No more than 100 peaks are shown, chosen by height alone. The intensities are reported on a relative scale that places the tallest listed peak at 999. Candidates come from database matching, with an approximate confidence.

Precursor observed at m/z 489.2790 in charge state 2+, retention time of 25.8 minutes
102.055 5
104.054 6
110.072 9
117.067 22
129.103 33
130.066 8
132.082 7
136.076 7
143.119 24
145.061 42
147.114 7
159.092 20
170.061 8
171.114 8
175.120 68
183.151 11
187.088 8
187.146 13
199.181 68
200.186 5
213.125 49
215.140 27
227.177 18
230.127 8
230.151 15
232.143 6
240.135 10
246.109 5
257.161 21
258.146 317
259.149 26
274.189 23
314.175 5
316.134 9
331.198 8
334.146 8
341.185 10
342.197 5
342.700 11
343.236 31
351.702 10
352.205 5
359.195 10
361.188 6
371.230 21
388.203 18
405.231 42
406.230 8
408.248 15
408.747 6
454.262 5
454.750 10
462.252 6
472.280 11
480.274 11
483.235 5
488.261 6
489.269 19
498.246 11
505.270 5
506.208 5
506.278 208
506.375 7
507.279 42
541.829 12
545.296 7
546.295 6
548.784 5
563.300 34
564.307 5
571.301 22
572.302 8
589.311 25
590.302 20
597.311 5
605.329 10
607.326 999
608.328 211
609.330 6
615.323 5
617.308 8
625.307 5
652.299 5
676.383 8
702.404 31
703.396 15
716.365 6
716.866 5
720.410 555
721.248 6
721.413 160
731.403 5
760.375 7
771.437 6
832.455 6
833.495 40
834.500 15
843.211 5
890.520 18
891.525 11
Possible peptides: {"SGLITTMVR": "high"}
Modifications: none | Matched intensity: 86%
Marked peaks: 607.326 y5, 720.410 y6, 258.146 b3, 608.328 y5 iso1, 506.278 y4, 721.413 y6 iso1, 175.120 y1, 199.181 LI-CO internal, 145.061 b2, 507.279 y4 iso1, 405.231 y3, 833.495 y7, 343.236 a4, 702.404 y6-H2O, 215.140 IT internal, 259.149 b3 iso1, 589.311 y5-H2O, 143.119 GL-CO internal, 274.189 y2, 117.067 a2, 257.161 y2-NH3, 371.230 b4, 590.302 y5-NH3, 227.177 LI internal, 890.520 y8, 388.203 y3-NH3, 834.500 y7 iso1, 230.151 a3, 408.248 y7-H2O++, 187.146 IT-CO internal, 472.280 b5, 480.274 parent-H2O++, 891.525 y8 iso1, 351.702 y6-H2O++, 240.135 b3-H2O, 316.134 TTM-H2O internal, 171.114 GL internal, 406.230 y3 iso1, 334.146 TTM internal, 609.330 y5 iso2, 408.747 y7-H2O++ iso1, 104.054 immonium M, 200.186 LI-CO internal iso1, 352.205 y6-H2O++ iso1

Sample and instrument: The sample analysed here came from Desulfofundulus sp. TPOSR. Experimental condition: strain: TPOSR (DSM 110707); genome: GCF_011393055.1; material: cells; treatment: lactate (20 mM) as electron donor; time: mid-exponential phase. The peptides result from digestion with trypsin. The peptide ions were fragmented by HCD; the mass spectrometer was Orbitrap Exploris 480.